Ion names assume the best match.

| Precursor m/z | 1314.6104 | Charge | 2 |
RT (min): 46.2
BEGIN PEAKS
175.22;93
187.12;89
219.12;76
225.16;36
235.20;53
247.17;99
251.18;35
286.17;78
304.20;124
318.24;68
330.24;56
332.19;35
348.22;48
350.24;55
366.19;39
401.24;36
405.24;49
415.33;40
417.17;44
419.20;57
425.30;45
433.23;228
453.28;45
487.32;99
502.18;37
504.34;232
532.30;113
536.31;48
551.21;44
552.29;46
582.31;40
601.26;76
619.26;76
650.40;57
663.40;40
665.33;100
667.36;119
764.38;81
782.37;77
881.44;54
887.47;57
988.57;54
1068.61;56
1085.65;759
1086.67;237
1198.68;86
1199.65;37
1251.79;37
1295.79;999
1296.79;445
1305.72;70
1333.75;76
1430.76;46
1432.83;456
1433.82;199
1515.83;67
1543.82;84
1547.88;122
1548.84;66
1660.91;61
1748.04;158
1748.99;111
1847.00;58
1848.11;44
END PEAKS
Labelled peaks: 175.22: y1, 504.34: y4, 667.36: y5, 887.47: y7, 988.57: y8, 1085.65: y9, 1198.68: y10, 1295.79: y11, 1432.83: y12, 1547.88: y13, 1660.91: y14, 1748.04: y15, 1847.00: y16, 247.17: b2, 304.20: b3, 433.23: b4, 532.30: b5, 619.26: b6, 782.37: b7, 881.44: b8, 1333.75: b12, 1430.76: b13, 1543.82: b14, 487.32: y4-NH3, 650.40: y5-NH3, 1068.61: y9-NH3, 286.17: b3-H2O, 415.33: b4-H2O, 601.26: b6-H2O, 764.38: b7-H2O, 219.12: a2, 405.24: a4, 1515.83: a14, 1086.67: y9 iso1, 1199.65: y10 iso1, 1296.79: y11 iso1, 1433.82: y12 iso1, 1548.84: y13 iso1, 1748.99: y15 iso1, 1848.11: y16 iso1
What it could be:
- DMGEVSYVSLDHPIPTGYYPTMR (confidence 99%)
Theoretical neutral mass: 2627.2036 Da | Matched intensity: 83% | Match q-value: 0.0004 | From protein: Hexamerin 70b (Hex70b, Q6J4Q1) | Protein positions: 277-299 | Observed mass: 2627.206 Da | Specificity: one end was not made by the enzyme

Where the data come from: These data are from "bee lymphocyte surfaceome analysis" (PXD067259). Species of origin: Apis mellifera. Recorded for this sample: material: hemocytes; extract: cell-surface tryptic shaving peptides. Protease: trypsin. Acquisition: HCD on Orbitrap Exploris 240. The fragment scans are low resolution (about ±0.5 m/z).